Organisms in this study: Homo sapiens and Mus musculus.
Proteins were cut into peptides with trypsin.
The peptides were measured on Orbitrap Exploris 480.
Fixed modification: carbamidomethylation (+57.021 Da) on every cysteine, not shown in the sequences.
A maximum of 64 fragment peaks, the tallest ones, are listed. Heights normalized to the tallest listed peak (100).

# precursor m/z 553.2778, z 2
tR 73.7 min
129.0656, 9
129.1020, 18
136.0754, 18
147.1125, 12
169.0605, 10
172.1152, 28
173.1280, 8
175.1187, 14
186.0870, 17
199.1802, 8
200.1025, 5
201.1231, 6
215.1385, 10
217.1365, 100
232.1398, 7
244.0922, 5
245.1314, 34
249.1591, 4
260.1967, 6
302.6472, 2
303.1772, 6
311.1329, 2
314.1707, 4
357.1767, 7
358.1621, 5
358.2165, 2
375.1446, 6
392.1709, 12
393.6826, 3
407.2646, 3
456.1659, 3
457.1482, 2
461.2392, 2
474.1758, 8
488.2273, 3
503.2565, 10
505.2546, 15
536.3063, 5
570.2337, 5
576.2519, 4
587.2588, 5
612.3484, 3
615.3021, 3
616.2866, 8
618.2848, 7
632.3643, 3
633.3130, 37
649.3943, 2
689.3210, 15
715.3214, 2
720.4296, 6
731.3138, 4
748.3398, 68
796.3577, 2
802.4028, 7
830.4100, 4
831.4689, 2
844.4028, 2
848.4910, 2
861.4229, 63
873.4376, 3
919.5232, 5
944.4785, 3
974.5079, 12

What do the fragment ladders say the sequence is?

The neutral mass calculated from the precursor m/z 553.2778 and charge 2+ is 1104.541 Da.

Reading from the C-terminal end, the y series starts at water plus a proton (19.018):
y1 175.1187: +156.1009 = R
y2 232.1398: +57.0211 = G
y3 392.1709: +160.0311 = C(+57.02)
y4 505.2546: +113.0837 = L/I
y5 633.3130: +128.0584 = Q
y6 748.3398: +115.0268 = D
y7 861.4229: +113.0831 = L/I
y8 974.5079: +113.0850 = L/I
Last y ion to MH+: 131.04 = M

b series, reading in from the N-terminus, initial value a proton (1.007):
b2 245.1314: +244.1241 = a gap that may be F + P, or L/I + M (this step gives no order)
b3 358.2165: +113.0851 = L/I

Record: peptide MLIDQLCGR, matched; mass 1104.542 Da, calculated. Telling L from I takes more than these masses.

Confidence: 0.99
Peak assignments:
y1: 175.1187
y2: 232.1398
y3: 392.1709
y4: 505.2546
y5: 633.3130
y6: 748.3398
y7: 861.4229
y8: 974.5079
b2: 245.1314
b3: 358.2165
y3-NH3: 375.1446
y4-NH3: 488.2273
y5-NH3: 616.2866
y6-NH3: 731.3138
y7-NH3: 844.4028
a2: 217.1365
internal DQ: 244.0922
internal IDQ: 357.1767